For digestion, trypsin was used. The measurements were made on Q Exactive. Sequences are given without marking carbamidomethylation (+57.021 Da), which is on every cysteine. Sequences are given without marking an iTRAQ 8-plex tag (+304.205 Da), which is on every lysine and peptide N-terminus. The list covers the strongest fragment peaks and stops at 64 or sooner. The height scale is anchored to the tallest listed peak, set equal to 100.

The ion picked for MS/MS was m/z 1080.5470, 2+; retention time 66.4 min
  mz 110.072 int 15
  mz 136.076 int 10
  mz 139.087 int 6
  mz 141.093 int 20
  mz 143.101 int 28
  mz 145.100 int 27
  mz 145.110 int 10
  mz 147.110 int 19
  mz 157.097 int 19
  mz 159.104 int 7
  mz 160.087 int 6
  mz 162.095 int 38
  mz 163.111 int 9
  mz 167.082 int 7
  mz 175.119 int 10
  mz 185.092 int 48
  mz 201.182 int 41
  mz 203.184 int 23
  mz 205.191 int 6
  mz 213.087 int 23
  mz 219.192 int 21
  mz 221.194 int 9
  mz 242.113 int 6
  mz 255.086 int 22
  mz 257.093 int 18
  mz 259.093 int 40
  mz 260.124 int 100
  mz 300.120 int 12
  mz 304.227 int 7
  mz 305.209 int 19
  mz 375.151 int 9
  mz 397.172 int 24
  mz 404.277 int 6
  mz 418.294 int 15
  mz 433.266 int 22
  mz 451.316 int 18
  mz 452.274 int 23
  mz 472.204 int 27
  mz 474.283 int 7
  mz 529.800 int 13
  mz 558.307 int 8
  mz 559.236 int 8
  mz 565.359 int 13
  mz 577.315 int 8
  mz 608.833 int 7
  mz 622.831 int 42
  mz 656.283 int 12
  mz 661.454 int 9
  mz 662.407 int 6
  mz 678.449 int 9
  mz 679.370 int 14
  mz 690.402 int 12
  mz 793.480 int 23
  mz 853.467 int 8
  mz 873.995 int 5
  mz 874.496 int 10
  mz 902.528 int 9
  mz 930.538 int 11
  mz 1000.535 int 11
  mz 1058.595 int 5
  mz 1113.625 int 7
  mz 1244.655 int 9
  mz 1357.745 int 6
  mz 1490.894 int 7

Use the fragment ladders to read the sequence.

The 2+ precursor ion, m/z 1080.5470, has neutral mass 2159.079 Da.

y ladder from the C-terminus, baseline water + proton = 19.018:
y 260.124: +241.106 = an open gap
y 375.151: +115.027 = D
y 472.204: +97.053 = P
y 559.236: +87.032 = S
y 656.283: +97.047 = P
Delta mass, final y ion to intact peptide (MH+): 1503.80 = an open gap

b series read N-terminus first; origin at a proton (1.007):
b1 452.274: +451.267 = F with the terminal +304.21
b2 565.359: +113.085 = L/I
b3 678.449: +113.090 = L/I
b4 793.480: +115.031 = D
b5 930.538: +137.058 = H
b6 1058.595: +128.057 = Q
b 1244.655: +186.060 = a gap consistent with W, or A + D, or E + G
b 1357.745: +113.090 = L/I

Across the two ladders, b 1357.745 to the complement of y 656.283: 147.07 = F

So far the sequence reads FLLDHQ{186.060}LFPSPD{241.106}, with masses in place of the unread parts. L stands for leucine or isoleucine, which have the same mass.

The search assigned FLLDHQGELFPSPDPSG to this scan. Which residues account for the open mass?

GE accounts for the 186.060 gap (calc. 186.064).
PSG accounts for the 241.106 gap (calc. 241.106).
Peptide mass: 2159.084 Da (calculated).

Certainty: 99%
Fragment matches:
260.124,y3+
622.831,b8++
472.204,y5+
397.172,PSPD internal
452.274,b1+
793.480,b4+
110.072,imm. H
679.370,b9++
565.359,b2+
300.120,SPD internal
656.283,y7+
930.538,b5+
678.449,b3+
375.151,y4+
1244.655,b8+
559.236,y6+
242.113,y3-H2O+
1357.745,b9+
1058.595,b6+